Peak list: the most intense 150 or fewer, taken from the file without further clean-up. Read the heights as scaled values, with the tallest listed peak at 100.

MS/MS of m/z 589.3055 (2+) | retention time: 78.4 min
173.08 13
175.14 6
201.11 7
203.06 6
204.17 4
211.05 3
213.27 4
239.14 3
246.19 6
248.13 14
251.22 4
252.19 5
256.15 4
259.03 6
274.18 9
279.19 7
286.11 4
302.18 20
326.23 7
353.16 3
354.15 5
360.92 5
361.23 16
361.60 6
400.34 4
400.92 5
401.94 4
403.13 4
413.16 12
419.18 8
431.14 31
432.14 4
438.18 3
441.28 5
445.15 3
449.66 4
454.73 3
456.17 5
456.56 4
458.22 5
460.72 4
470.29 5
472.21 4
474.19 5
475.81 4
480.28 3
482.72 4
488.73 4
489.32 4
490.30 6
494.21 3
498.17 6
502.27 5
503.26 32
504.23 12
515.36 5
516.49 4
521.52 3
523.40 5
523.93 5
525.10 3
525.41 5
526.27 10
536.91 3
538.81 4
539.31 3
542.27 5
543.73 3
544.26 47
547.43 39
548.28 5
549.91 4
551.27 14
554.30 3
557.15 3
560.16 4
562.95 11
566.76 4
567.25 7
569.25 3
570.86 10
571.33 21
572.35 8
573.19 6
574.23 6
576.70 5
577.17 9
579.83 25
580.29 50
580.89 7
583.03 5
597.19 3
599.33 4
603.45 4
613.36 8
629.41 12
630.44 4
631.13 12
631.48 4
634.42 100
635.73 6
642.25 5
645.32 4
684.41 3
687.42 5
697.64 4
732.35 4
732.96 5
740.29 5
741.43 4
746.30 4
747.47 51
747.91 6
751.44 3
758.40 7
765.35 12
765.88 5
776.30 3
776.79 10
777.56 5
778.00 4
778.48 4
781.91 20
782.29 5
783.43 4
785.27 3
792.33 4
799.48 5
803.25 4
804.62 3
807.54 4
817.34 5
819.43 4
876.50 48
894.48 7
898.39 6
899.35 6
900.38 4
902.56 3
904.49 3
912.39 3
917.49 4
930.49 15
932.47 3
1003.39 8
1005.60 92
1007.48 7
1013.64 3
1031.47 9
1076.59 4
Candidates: {"TAEEISWITK": 0.99}
Modifications: none | Formula: C53H84N12O18 | Calculated monoisotopic mass: 1176.6027 Da | Intensity explained: 47% | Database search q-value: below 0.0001 | Residues the ladder does not order: none
Fragment annotation: 173.08 = b2 | 248.13 = y2 | 274.18 = a3 | 302.18 = b3 | 361.23 = y3 | 413.16 = b4-18 | 431.14 = b4 | 432.14 = b4+i | 503.26 = y8^2 | 526.27 = b5-18 | 544.26 = b5 | 547.43 = y4 | 548.28 = y4+i | 580.29 = parent-18^2 | 634.42 = y5 | 747.47 = y6 | 817.34 = b7 | 876.50 = y7 | 930.49 = b8 | 1005.60 = y8 | 1031.47 = b9 | 1076.59 = y9

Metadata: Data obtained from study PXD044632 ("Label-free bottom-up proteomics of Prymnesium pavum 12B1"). Organism of origin: Prymnesium parvum. Conditions of this sample: strain: 12B1; material: lyophilized cell pellet; extract: tryptic peptides (urea/SDS lysate). Enzyme: trypsin. The fragmentation method was CID, and the measurements were made on Orbitrap Fusion. Fragment tolerance: 0.5 m/z.